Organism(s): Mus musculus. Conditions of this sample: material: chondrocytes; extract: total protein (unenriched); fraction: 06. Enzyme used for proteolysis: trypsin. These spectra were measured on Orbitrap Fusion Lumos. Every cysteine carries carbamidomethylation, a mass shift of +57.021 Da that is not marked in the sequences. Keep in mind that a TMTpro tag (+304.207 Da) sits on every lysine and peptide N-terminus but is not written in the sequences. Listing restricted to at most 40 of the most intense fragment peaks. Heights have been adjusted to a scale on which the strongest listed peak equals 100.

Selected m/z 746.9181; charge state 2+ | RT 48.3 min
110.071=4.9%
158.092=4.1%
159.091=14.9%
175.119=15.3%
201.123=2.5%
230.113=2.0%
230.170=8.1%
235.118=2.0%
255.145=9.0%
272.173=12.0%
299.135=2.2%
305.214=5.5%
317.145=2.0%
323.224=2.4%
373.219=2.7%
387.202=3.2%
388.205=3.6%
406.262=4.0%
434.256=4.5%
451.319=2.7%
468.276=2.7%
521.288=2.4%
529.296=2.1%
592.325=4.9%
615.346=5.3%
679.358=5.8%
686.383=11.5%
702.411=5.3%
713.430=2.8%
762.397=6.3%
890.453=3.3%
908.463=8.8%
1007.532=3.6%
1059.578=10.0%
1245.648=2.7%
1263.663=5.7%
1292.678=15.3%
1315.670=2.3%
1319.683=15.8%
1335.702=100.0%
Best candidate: ESASTQVITPR
Match probability: 0.99
Molecular formula: C57[13C]7H110N16[15N]2O22
Precursor mass error: -0.1 ppm
Bonds covered: 10 of 10
From protein: Bromodomain PHD finger transcription factor (Bptf, A2A654)
Location: 1636-1646
Protein's organism: Mus musculus
Peak annotations: 158.092 y1-NH3+ | 175.119 y1+ | 255.145 y2-NH3+ | 272.173 y2+ | 299.135 internal STQ-H2O | 305.214 whole tag | 317.145 internal STQ | 373.219 y3+ | 406.262 a1+ | 434.256 b1+ | 521.288 b2+ | 592.325 b3+ | 679.358 b4+ | 713.430 y6+ | 762.397 b5-H2O+ | 890.453 b6-H2O+ | 908.463 b6+ | 1007.532 b7+ | 1059.578 y10+